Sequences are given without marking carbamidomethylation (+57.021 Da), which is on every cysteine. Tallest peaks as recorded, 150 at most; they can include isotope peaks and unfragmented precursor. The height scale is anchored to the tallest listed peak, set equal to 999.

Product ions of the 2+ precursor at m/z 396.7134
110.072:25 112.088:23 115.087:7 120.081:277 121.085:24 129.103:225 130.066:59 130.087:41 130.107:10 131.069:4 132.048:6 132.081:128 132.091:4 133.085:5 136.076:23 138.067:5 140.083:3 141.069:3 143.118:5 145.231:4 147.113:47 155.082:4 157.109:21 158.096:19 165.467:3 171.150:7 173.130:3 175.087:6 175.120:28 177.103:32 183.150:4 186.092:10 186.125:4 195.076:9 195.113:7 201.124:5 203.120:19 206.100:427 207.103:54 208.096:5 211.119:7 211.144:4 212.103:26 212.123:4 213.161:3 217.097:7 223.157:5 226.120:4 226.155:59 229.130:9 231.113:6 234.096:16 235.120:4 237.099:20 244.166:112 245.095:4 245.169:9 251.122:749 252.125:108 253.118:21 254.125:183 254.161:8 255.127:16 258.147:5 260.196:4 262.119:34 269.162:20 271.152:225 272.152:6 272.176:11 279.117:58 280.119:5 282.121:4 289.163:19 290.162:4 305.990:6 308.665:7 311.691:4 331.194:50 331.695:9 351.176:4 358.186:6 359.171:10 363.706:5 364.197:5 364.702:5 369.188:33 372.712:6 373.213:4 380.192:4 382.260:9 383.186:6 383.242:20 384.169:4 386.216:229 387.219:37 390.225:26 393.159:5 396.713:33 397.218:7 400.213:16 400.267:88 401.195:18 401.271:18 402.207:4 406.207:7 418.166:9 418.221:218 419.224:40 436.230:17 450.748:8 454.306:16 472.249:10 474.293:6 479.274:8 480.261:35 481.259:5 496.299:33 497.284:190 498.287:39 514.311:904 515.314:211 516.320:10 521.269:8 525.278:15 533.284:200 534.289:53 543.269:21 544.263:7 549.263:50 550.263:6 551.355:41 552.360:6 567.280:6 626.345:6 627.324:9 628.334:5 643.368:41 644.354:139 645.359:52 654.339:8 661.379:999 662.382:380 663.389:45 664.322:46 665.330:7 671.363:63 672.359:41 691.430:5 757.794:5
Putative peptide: MFNRPK (confident, 99%)
Modified residues: none; Elemental formula: C35H57N11O8S; Monoisotopic mass: 791.4112 Da; Explained intensity: 69%; Organism: Homo sapiens; Measured neutral mass: 791.412 Da; Order not fixed by the main ion series: none
What each peak is:
  147.113 y1
  244.166 y2
  400.267 y3
  514.311 y4
  661.379 y5
  331.194 y5++
  279.117 b2
  393.159 b3
  549.263 b4
  129.103 y1-H2O
  130.087 y1-NH3
  226.155 y2-H2O
  382.260 y3-H2O
  383.242 y3-NH3
  496.299 y4-H2O
  497.284 y4-NH3
  644.354 y5-NH3
  251.122 a2
  521.269 a4
  396.713 prec++
  254.161 int RP
  262.119 int FN
  271.152 int NR
  418.221 int FNR
  112.088 imm. R-NH3
  120.081 imm. F
  121.085 imm. F 13C
  130.107 y1-H2O 13C
  245.169 y2 13C
  252.125 a2 13C
  280.119 b2 13C
  331.695 y5++ 13C
  397.218 prec++ 13C
  401.271 y3 13C
  419.224 int FNR 13C
  498.287 y4-NH3 13C
  515.314 y4 13C
  516.320 y4 13C2
  550.263 b4 13C
  645.359 y5-NH3 13C
  662.382 y5 13C
  663.389 y5 13C2

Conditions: The analysed material came from Homo sapiens. Fragmentation used: HCD.